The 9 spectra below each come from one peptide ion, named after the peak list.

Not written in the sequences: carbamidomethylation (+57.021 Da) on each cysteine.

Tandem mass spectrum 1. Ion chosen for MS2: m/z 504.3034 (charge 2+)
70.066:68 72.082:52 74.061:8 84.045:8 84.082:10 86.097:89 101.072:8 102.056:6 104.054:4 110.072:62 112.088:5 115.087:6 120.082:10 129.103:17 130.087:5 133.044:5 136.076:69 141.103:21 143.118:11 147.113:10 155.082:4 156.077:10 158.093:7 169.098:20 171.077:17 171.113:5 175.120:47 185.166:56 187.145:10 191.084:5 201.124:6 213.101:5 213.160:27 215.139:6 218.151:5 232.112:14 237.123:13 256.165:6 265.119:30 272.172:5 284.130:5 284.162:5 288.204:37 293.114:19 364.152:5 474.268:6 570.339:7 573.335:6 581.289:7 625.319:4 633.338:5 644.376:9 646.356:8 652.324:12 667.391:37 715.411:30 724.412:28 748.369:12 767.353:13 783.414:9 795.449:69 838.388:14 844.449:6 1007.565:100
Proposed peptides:
1) LVAGPGQLPR: 0.99
Modifications: none; Theoretical neutral mass: 1006.5924 Da; Explained intensity: 44%; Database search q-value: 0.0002; Protein match: Acyl-CoA dehydrogenase (mmgC9, A0ABY3YX44); Taxon: Streptomyces rimosus; Measured neutral mass: 1006.592 Da
Peak assignments: 70.066 imm. P, 72.082 imm. V, 84.045 imm. Q-NH3, 86.097 imm. L/I, 101.072 imm. Q, 112.088 imm. R-NH3, 143.118 int(VA-CO), 155.082 int(GP), 158.093 y1-NH3, 171.113 int(VA), 175.120 y1, 185.166 a2, 213.160 b2, 272.172 y2, 570.339 y5, 667.391 y6, 724.412 y7, 795.449 y8

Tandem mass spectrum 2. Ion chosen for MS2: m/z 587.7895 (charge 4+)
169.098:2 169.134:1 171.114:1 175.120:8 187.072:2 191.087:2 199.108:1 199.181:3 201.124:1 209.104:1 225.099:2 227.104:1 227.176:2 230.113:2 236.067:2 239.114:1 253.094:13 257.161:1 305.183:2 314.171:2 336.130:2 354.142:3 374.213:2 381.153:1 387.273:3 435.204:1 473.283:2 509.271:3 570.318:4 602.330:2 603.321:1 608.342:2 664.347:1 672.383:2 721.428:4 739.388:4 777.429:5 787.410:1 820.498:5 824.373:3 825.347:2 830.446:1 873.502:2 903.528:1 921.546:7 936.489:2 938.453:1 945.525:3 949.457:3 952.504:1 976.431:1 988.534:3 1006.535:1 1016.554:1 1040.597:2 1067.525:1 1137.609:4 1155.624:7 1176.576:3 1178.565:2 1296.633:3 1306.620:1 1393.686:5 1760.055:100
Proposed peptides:
1) QFIDHGSGLPTQDNVHEVAQR: 0.90
Modifications: none; Theoretical neutral mass: 2347.1305 Da; Explained intensity: 13%; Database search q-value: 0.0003; Protein match: S-adenosyl methyltransferase (SRIMR7_02500, A0ABY3YSP6); Taxon: Streptomyces rimosus; Measured neutral mass: 2347.129 Da
Peak assignments: 175.120 y1, 374.213 y3, 473.283 y4, 602.330 y5, 739.388 y6, 824.373 b8-H2O, 825.347 b8-NH3, 952.504 y8, 1067.525 y9, 1178.565 y10-NH3, 1296.633 y11, 1393.686 y12

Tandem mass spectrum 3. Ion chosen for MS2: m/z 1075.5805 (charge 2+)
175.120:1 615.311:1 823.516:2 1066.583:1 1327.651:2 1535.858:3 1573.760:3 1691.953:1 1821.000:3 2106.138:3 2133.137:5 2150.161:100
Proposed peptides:
1) VTEERPGALATSDLLLHTAR: 0.90
Modifications: none; Theoretical neutral mass: 2149.1491 Da; Explained intensity: 91%; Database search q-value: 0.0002; Protein match: Enhanced intracellular survival protein (eis2, A0ABY3Z106); Taxon: Streptomyces rimosus; Measured neutral mass: 2149.146 Da
Peak assignments: 175.120 y1, 615.311 b5, 823.516 y7, 1066.583 precursor-H2O(2+), 1327.651 b13, 1535.858 y15, 1691.953 y16, 1821.000 y17, 2150.161 precursor

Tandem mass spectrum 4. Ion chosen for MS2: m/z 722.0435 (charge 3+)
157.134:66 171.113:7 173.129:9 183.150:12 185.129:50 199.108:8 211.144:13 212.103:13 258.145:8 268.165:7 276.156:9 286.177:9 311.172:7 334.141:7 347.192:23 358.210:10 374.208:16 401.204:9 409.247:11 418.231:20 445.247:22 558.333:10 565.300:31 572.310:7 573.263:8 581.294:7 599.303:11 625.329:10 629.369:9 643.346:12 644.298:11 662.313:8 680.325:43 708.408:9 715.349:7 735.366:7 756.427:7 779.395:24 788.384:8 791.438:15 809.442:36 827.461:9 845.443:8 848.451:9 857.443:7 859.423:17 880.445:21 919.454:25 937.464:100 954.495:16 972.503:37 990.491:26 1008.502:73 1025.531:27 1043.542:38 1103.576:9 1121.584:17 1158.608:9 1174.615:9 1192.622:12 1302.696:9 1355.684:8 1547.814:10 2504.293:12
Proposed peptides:
1) ALTDPTPLYAIAGTVDFAAEK: 0.99
Modifications: none; Theoretical neutral mass: 2163.1100 Da; Explained intensity: 81%; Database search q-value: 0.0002; Protein match: Heparin-binding hemagglutinin (SRIMR7_16765, A0ABY3Z1H7); Taxon: Streptomyces rimosus; Measured neutral mass: 2163.109 Da
Peak assignments: 157.134 a2, 171.113 int(PT-CO), 183.150 int(PL-CO), 185.129 b2, 199.108 int(PT), 211.144 int(PL), 258.145 y2-H2O, 268.165 b3-H2O, 276.156 y2, 286.177 b3, 334.141 int(DFA), 347.192 y3, 374.208 int(PLY), 401.204 b4, 409.247 int(PTPL), 418.231 y4, 445.247 int(PLYA), 558.333 int(PLYAI), 565.300 y5, 572.310 int(PTPLY), 581.294 b6-H2O, 599.303 b6, 629.369 int(PLYAIA), 643.346 int(PTPLYA), 662.313 y6-H2O, 680.325 y6, 779.395 y7, 791.438 b8-H2O, 809.442 b8, 880.445 y8, 919.454 y9-H2O, 937.464 y9, 954.495 b9-H2O, 972.503 b9, 1008.502 y10, 1025.531 b10-H2O, 1043.542 b10, 1103.576 y11-H2O, 1121.584 y11, 1174.615 y12-H2O, 1192.622 y12, 1355.684 y13, 1547.814 y15-H2O

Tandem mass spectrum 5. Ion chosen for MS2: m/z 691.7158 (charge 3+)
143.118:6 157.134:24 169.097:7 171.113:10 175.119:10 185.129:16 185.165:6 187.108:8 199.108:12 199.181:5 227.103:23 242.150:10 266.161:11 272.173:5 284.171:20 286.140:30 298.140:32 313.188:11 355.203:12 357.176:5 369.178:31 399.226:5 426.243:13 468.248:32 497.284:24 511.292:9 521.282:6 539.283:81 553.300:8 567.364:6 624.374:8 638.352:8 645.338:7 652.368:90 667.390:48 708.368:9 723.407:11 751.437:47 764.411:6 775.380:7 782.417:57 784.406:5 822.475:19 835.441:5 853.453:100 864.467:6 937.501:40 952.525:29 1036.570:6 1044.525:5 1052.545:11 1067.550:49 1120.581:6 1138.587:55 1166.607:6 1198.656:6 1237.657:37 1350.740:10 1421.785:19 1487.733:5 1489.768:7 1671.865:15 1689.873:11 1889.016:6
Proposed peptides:
1) LAPEAAVAIVADVADGLAAAHK: 0.99
Modifications: none; Theoretical neutral mass: 2072.1266 Da; Explained intensity: 77%; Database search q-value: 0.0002; Protein match: non-specific serine/threonine protein kinase (prkC5, A0ABY3Z691); Taxon: Streptomyces rimosus; Measured neutral mass: 2072.126 Da
Peak assignments: 143.118 int(AV-CO), 157.134 a2, 169.097 int(AP), 171.113 int(AV), 185.129 b2, 199.108 int(PE-CO), 227.103 int(PE), 242.150 int(AAV), 266.161 y2-H2O, 284.171 y2, 286.140 int(VAD), 298.140 int(APE), 313.188 int(AAVA), 357.176 int(ADVA), 369.178 int(APEA), 399.226 int(IVAD), 426.243 y4, 468.248 y10-NH3(2+), 497.284 y5, 539.283 int(PEAAVA), 553.300 b6, 624.374 a7, 652.368 b7, 667.390 y7, 723.407 b8, 764.411 y8-H2O, 782.417 y8, 835.441 y9-H2O, 853.453 y9, 952.525 y10, 1067.550 y11, 1120.581 y12-H2O, 1138.587 y12, 1237.657 y13, 1350.740 y14, 1421.785 y15, 1889.016 y20

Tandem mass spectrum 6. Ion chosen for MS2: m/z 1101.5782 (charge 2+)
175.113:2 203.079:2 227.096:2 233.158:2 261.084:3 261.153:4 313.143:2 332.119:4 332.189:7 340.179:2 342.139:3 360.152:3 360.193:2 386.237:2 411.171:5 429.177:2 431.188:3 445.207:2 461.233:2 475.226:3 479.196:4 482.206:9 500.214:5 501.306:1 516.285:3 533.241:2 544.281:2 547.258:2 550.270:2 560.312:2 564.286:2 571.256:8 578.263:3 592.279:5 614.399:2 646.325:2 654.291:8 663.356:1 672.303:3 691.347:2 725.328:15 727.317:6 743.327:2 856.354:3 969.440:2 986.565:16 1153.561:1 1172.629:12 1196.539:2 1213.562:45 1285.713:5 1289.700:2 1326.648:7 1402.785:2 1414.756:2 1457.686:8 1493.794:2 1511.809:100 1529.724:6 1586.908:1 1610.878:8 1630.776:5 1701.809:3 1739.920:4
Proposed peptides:
1) LFAMEVPEIADGSVEIAAIAR: 0.90
Modifications: none; Theoretical neutral mass: 2201.1402 Da; Explained intensity: 43%; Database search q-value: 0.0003; Protein match: Transcription termination/antitermination protein NusA (nusA, A0ABY3Z2B0); Taxon: Streptomyces rimosus; Measured neutral mass: 2201.142 Da
Peak assignments: 479.196 int(FAME), 564.286 a5, 592.279 b5, 614.399 y6, 663.356 a6, 691.347 b6, 986.565 y10, 1172.629 y12, 1285.713 y13, 1414.756 y14, 1493.794 y15-H2O, 1511.809 y15, 1610.878 y16, 1739.920 y17

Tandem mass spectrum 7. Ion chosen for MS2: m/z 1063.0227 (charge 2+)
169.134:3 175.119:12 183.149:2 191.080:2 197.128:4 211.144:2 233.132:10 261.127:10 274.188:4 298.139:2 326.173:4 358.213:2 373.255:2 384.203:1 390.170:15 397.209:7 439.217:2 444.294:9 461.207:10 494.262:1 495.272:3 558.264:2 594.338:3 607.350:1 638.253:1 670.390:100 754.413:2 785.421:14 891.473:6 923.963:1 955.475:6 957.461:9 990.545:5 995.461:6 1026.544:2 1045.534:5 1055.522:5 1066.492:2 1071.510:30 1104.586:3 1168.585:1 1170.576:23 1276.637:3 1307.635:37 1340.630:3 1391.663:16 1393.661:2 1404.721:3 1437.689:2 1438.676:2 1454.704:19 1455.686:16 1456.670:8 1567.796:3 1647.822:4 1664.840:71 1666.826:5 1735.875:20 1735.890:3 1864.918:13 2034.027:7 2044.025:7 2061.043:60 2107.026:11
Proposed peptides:
1) M[+15.9949]IEAPIFHVNGDDPEAVVR: 0.99
Modifications: oxidation on M1; Theoretical neutral mass: 2124.0310 Da; Explained intensity: 77%; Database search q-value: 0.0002; Protein match: Multifunctional 2-oxoglutarate metabolism enzyme (kgd, A0ABY3YYC2); Taxon: Streptomyces rimosus; Measured neutral mass: 2124.031 Da
Peak assignments: 175.119 y1, 183.149 int(PI-CO), 197.128 b2-CH4SO, 211.144 int(PI), 233.132 a2, 261.127 b2, 274.188 y2, 298.139 int(EAP), 326.173 b3-CH4SO, 358.213 int(PIF), 373.255 y3, 384.203 int(FHV), 390.170 b3, 397.209 b4-CH4SO, 444.294 y4, 461.207 b4, 494.262 b5-CH4SO, 495.272 int(PIFH), 558.264 b5, 594.338 int(PIFHV), 607.350 b6-CH4SO, 670.390 y6, 754.413 b7-CH4SO, 785.421 y7, 891.473 b8-CH4SO, 923.963 y17-H2O(2+), 955.475 b8, 957.461 y9, 990.545 b9-CH4SO, 1071.510 y10, 1104.586 b10-CH4SO, 1168.585 b10, 1170.576 y11, 1276.637 b12-CH4SO, 1307.635 y12, 1340.630 b12, 1391.663 b13-CH4SO, 1437.689 y13-NH3, 1454.704 y13, 1567.796 y14, 1647.822 y15-NH3, 1664.840 y15, 1735.875 y16, 1864.918 y17

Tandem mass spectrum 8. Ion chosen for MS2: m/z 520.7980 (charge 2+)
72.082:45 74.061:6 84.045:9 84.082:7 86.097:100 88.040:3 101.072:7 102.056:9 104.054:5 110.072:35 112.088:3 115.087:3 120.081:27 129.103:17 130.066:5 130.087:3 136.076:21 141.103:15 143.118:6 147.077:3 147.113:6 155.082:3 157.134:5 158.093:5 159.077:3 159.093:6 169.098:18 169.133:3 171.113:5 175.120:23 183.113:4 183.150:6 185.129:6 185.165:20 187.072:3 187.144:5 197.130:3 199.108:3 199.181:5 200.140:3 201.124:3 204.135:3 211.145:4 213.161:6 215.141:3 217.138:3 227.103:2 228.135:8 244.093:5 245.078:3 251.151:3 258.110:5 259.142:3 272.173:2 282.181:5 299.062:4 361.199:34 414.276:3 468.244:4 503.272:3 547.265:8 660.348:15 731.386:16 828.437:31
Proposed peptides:
1) VLPALADWR: 0.99
Modifications: none; Theoretical neutral mass: 1039.5815 Da; Explained intensity: 60%; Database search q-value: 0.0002; Protein match: Erythronolide synthase, modules 1 and 2 (eryA4, A0ABY3YT70); Taxon: Streptomyces rimosus; Measured neutral mass: 1039.581 Da
Peak assignments: 72.082 imm. V, 86.097 imm. L/I, 88.040 imm. D, 112.088 imm. R-NH3, 141.103 int(PA-CO), 157.134 int(AL-CO), 158.093 y1-NH3, 159.077 int(AD-CO), 159.093 imm. W, 169.098 int(PA), 175.120 y1, 183.150 int(LP-CO), 185.129 int(AL), 185.165 a2, 187.072 int(AD), 211.145 int(LP), 213.161 b2, 282.181 int(LPA), 361.199 y2, 468.244 int(PALAD), 547.265 y4, 660.348 y5, 731.386 y6, 828.437 y7

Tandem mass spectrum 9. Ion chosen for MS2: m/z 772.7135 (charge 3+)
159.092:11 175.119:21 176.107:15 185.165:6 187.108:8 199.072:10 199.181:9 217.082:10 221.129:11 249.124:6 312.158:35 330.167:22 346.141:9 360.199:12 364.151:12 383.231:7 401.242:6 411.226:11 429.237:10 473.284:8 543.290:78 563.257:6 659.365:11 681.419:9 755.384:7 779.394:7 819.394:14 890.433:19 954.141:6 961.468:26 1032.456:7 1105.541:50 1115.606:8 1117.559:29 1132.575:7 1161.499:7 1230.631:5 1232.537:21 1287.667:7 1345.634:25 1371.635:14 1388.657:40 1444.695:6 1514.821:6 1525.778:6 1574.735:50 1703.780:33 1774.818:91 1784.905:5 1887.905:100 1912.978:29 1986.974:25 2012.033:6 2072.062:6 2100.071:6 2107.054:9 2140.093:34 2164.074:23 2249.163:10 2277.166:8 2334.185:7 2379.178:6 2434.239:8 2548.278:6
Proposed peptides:
1) ESLVIAEWPADSGFRDPAAER: 0.99
Modifications: none; Theoretical neutral mass: 2315.1182 Da; Explained intensity: 56%; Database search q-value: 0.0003; Protein match: Valine--tRNA ligase (valS, A0ABY3Z8G7); Taxon: Streptomyces rimosus; Measured neutral mass: 2315.119 Da
Peak assignments: 159.092 imm. W, 175.119 y1, 199.072 b2-H2O, 217.082 b2, 312.158 b3-H2O, 330.167 b3, 401.242 a4, 411.226 b4-H2O, 429.237 b4, 543.290 y5, 1105.541 y10, 1371.635 y13-NH3, 1388.657 y13, 1574.735 y14, 1703.780 y15, 1774.818 y16, 1887.905 y17, 1986.974 y18, 2100.071 y19

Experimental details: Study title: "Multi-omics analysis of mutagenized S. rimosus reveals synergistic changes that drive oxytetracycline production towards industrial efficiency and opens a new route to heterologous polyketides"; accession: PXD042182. Sample: Streptomyces rimosus subsp. rimosus. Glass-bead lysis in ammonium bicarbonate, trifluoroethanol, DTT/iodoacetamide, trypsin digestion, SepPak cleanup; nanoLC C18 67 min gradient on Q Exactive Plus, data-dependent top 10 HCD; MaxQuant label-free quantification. Enzyme: trypsin. Fragments with a clear isotope pattern were recalculated as singly charged ions.